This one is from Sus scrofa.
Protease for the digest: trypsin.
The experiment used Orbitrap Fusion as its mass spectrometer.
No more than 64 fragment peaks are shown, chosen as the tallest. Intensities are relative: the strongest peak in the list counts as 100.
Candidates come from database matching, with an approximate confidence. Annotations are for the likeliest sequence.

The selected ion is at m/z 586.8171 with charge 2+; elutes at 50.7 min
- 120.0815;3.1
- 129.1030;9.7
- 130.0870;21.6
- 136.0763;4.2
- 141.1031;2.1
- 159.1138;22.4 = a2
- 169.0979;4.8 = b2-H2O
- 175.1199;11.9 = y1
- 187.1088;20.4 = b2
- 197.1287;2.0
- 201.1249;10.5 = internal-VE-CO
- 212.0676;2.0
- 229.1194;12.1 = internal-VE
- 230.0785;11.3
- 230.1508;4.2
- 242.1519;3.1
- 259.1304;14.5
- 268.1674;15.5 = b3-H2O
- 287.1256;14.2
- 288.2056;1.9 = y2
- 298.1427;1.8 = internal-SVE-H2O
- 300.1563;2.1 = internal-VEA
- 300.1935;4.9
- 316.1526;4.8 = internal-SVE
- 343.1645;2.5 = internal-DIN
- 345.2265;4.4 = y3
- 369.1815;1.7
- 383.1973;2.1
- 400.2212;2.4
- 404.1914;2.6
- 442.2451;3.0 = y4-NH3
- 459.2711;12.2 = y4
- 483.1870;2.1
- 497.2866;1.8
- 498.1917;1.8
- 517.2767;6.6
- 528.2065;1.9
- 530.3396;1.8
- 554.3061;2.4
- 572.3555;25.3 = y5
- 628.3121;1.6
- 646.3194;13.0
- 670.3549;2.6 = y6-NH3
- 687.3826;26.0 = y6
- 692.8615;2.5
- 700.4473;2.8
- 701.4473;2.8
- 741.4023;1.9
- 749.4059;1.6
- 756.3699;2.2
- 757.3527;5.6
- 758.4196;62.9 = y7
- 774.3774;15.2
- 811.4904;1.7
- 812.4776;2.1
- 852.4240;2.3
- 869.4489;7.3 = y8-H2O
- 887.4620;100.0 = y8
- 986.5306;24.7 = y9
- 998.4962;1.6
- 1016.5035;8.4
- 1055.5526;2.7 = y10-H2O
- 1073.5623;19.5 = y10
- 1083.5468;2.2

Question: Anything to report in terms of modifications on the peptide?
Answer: No, there is none to report.

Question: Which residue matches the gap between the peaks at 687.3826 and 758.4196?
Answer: Spacing 71.0370 -> alanine (A), residue mass 71.0371.

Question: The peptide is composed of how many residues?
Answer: 11 residues in total.

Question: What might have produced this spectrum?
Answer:
- VSVEADINGLR: 99%

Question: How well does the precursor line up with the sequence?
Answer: Error in ppm: 0.0 (calculated m/z 586.8171).